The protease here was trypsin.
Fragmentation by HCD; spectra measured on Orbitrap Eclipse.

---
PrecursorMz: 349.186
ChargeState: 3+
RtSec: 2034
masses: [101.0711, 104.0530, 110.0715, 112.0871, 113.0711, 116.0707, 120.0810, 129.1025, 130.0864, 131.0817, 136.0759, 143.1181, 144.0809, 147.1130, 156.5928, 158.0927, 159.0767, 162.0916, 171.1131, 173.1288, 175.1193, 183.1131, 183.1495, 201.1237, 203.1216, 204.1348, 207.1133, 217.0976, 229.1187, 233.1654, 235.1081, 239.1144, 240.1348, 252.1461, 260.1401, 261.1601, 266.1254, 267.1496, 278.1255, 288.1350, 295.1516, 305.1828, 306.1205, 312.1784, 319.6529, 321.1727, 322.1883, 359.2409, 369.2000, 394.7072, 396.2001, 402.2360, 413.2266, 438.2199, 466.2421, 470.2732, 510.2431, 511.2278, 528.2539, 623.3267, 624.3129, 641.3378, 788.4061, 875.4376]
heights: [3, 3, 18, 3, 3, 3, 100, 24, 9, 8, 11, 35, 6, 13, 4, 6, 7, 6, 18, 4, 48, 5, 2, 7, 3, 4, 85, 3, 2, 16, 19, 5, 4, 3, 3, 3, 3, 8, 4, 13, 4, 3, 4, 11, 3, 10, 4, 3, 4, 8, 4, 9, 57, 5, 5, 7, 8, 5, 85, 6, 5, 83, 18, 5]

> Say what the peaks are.
120.08  imm. F
207.11  internal SF-CO
528.25  y4
641.34  y5
413.23  y3
175.12  y1
143.12  a2
235.11  internal SF
788.41  y6
110.07  imm. H
171.11  b2
233.17  internal FL-CO
312.18  y2
321.17  y5^2
131.08  internal AS-CO
510.24  y4-H2O
394.71  y6^2
201.12  internal LD-CO
159.08  internal AS
158.09  y1-NH3
623.33  y5-H2O
624.31  y5-NH3
511.23  y4-NH3
875.44  y7
239.11  internal TH
438.22  y7^2
156.59  y2^2
295.15  y2-NH3
396.20  y3-NH3
240.13  b3-H2O
261.16  internal FL
112.09  imm. R-NH3
217.10  internal SF-H2O
229.12  internal LD

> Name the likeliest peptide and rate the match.
VASFLDTHR, probability 0.99

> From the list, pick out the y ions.
y1, y2, y3, y4, y5, y6 and y7.

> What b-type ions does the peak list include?
b2.